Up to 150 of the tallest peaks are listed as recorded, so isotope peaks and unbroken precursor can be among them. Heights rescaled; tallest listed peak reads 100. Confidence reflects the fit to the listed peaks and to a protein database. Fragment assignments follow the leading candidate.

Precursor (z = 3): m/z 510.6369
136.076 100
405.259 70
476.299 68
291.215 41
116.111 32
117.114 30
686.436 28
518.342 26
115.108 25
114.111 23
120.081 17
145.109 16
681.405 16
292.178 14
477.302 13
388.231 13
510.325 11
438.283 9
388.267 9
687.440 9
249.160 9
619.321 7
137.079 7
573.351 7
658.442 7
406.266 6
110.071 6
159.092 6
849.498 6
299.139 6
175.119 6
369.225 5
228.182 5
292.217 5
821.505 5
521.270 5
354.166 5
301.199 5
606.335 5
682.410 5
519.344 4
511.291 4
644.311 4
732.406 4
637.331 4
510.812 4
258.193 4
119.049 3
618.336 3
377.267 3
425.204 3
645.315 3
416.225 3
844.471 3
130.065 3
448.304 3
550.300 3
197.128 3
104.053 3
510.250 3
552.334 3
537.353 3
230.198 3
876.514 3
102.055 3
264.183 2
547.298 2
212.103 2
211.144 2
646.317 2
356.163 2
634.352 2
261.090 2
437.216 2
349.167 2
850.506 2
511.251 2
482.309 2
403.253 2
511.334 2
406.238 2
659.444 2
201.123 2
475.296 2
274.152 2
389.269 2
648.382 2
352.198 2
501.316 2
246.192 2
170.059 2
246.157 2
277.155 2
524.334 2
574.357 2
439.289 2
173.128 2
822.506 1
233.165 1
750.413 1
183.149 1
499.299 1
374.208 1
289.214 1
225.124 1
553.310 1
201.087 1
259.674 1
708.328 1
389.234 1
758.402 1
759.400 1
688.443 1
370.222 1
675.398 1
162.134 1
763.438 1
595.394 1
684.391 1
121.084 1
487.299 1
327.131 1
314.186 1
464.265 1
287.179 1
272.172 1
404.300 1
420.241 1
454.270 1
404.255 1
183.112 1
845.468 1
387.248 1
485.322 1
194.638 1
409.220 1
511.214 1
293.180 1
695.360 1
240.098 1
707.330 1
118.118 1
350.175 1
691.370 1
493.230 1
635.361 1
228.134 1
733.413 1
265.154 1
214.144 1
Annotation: 136.076 is imm(Y); 405.259 is b2; 476.299 is b3; 291.215 is y1; 116.111 is reporter ion; 117.114 is reporter ion; 686.436 is b5; 518.342 is y3; 115.108 is reporter ion; 114.111 is reporter ion; 120.081 is imm(F); 145.109 is intact tag; 681.405 is y4; 292.178 is b1; 477.302 is b3 iso1; 388.231 is y2-NH3; 687.440 is b5 iso1; 249.160 is internal LY-CO; 137.079 is imm(Y) iso1; 573.351 is b4; 658.442 is a5; 406.266 is b2 iso1; 849.498 is b6; 292.217 is y1 iso1; 821.505 is a6; 682.410 is y4 iso1; 519.344 is y3 iso1; 377.267 is a2; 844.471 is y5; 448.304 is a3; 264.183 is a1; 211.144 is internal PL; 850.506 is b6 iso1; 659.444 is a5 iso1; 501.316 is y3-NH3; 277.155 is internal LY; 574.357 is b4 iso1; 822.506 is a6 iso1; 183.149 is internal PL-CO; 374.208 is internal PLY; 259.674 is y3²⁺; 389.234 is y2-NH3 iso1; 688.443 is b5 iso2; 121.084 is imm(F) iso1; 845.468 is y5 iso1; 387.248 is b2-H2O; 293.180 is b1 iso1; 118.118 is reporter ion iso1; 228.134 is internal IN
Putative IDs:
- (itraq4)-FIAPLYYINK(itraq4) (confidence 0.99)
Modified residues: an iTRAQ 4-plex tag on the N-terminus and an iTRAQ 4-plex tag on K10; Formula: C71[13C]6H116N14[15N]2O16; Calculated monoisotopic mass: 1528.8897 Da; Error: -0.6 ppm; Explained intensity: 72%; Bonds covered: 8 of 9; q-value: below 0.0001; Organism: Mus musculus; Residues the ladder does not order: I8-N9

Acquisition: Source organism: Mus musculus. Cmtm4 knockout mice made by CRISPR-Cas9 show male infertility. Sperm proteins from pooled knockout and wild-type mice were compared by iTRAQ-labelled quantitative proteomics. The sample: material: sperm; itraq mix: Cmtm4 knockout and wild type. The proteins were cleaved with trypsin. Data were collected on Q Exactive.